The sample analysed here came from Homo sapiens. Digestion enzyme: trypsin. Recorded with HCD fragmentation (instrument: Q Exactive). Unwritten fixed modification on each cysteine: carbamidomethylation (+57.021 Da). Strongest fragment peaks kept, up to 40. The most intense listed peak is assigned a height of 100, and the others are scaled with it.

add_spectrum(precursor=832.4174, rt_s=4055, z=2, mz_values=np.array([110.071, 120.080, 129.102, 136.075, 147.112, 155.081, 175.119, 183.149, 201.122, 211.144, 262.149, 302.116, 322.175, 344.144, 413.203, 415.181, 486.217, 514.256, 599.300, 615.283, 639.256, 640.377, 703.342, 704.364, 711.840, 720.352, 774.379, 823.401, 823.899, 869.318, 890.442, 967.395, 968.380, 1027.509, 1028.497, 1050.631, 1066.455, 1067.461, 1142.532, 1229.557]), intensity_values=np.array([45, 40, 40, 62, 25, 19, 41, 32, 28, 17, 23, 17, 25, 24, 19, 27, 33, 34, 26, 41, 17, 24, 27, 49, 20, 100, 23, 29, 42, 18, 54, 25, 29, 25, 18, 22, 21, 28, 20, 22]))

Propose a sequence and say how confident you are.
(-17.03)-QIPISDHWSQNLSR
ID confidence: 99%

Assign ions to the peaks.
110.071 = immonium H, 175.119 = y1, 183.149 = int IP-CO, 201.122 = int IS, 211.144 = int IP, 262.149 = y2, 322.175 = b3, 413.203 = int PISD, 514.256 = y8++, 615.283 = y10++, 704.364 = y6, 711.840 = y12-NH3++, 720.352 = y12++, 774.379 = b7, 823.401 = precursor-H2O++, 823.899 = precursor-NH3++, 890.442 = y7, 1027.509 = y8, 1142.532 = y9, 1229.557 = y10

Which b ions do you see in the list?
b3 and b7.

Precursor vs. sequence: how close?
The calculated m/z equals 832.4130; accordingly, the error equals +5.3 ppm.

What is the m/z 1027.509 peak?
m/z 1027.509 = y8; the last 8 residues (HWSQNLSR), charge 1+.